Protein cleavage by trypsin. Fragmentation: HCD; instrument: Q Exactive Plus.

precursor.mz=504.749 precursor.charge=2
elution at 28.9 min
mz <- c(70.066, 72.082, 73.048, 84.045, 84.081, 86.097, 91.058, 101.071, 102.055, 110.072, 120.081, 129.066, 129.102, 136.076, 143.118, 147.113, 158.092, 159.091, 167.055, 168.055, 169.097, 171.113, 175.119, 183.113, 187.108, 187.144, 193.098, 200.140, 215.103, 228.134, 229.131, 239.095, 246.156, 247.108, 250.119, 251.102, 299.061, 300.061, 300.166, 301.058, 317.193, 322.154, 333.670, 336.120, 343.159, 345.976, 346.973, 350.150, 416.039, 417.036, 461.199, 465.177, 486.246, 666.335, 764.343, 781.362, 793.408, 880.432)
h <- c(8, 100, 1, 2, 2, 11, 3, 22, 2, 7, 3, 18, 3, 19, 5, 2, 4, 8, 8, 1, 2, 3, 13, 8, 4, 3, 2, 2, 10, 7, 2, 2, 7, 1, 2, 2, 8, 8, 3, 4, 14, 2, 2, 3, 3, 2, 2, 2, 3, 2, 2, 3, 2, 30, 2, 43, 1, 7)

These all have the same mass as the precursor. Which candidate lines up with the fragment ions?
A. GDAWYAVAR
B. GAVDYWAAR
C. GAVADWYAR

B, namely GAVDYWAAR. The counts of b and y ions that match are 2 for A, 10 for B and 6 for C.

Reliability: 99%
Fragment matches:
| m/z | ion |
|---|---|
| 72.082 | V immonium |
| 781.362 | y6+ |
| 666.335 | y5+ |
| 101.071 | a2+ |
| 136.076 | Y immonium |
| 129.066 | b2+ |
| 317.193 | y3+ |
| 175.119 | y1+ |
| 215.103 | int VD |
| 159.091 | W immonium |
| 228.134 | b3+ |
| 246.156 | y2+ |
| 880.432 | y7+ |
| 143.118 | int AV-CO |
| 187.108 | int VD-CO |
| 158.092 | y1-NH3+ |
| 343.159 | b4+ |
| 300.166 | y3-NH3+ |
| 171.113 | int AV |
| 465.177 | int DYW |
| 486.246 | y4-NH3+ |
| 333.670 | y5++ |
| 350.150 | int YW |
| 229.131 | y2-NH3+ |
| 764.343 | y6-NH3+ |
| 200.140 | a3+ |
| 322.154 | int YW-CO |